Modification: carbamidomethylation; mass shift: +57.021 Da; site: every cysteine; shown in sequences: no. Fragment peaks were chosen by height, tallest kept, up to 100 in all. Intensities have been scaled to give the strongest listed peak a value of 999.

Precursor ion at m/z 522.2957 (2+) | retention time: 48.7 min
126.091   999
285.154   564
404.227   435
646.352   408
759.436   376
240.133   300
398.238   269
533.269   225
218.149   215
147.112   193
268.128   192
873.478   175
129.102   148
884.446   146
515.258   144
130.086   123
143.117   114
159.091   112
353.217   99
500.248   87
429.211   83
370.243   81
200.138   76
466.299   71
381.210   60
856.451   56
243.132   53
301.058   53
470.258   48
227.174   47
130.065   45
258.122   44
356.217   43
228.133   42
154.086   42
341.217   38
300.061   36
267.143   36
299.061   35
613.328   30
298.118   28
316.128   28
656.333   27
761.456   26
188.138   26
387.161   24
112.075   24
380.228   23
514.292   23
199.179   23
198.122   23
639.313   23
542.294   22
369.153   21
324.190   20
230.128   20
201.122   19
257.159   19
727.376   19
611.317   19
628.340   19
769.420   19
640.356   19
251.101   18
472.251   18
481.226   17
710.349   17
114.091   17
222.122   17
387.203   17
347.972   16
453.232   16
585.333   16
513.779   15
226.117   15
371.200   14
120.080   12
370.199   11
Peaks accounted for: 129.102 -> y1-H2O; 130.086 -> y1-NH3; 143.117 -> a1; 147.112 -> y1; 159.091 -> imm(W); 199.179 -> internal IL-CO; 200.138 -> y2-H2O; 201.122 -> y2-NH3; 218.149 -> y2; 227.174 -> internal IL; 228.133 -> internal NI; 230.128 -> internal WA-CO; 243.132 -> internal LE; 257.159 -> a2; 258.122 -> internal WA; 268.128 -> b2-NH3; 285.154 -> b2; 298.118 -> internal EW-H2O; 316.128 -> internal EW; 341.217 -> internal NIL; 356.217 -> internal ILE; 369.153 -> internal EWA-H2O; 370.243 -> a3; 381.210 -> b3-NH3; 387.161 -> internal EWA; 387.203 -> y3-NH3; 398.238 -> b3; 404.227 -> y3; 429.211 -> internal LEW; 470.258 -> internal NILE; 500.248 -> internal LEWA; 513.779 -> parent-NH3^2+; 515.258 -> y4-H2O; 533.269 -> y4; 542.294 -> internal ILEW; 628.340 -> y5-H2O; 646.352 -> y5; 759.436 -> y6; 856.451 -> y7-NH3; 873.478 -> y7
Leading candidate: [+42.0106]-KNILEWAK (probable, 90%); else K[+42.0106]NILEWAK (unlikely, 10%)
Localization is not certain.
Modified residues: acetylation on the N-terminus
Explained intensity: 66%
Bond coverage: 7 of 7
Order not shown by the fragments: none

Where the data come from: Sampled organism(s): Homo sapiens. Proteolysis: trypsin. Ions fragmented via HCD.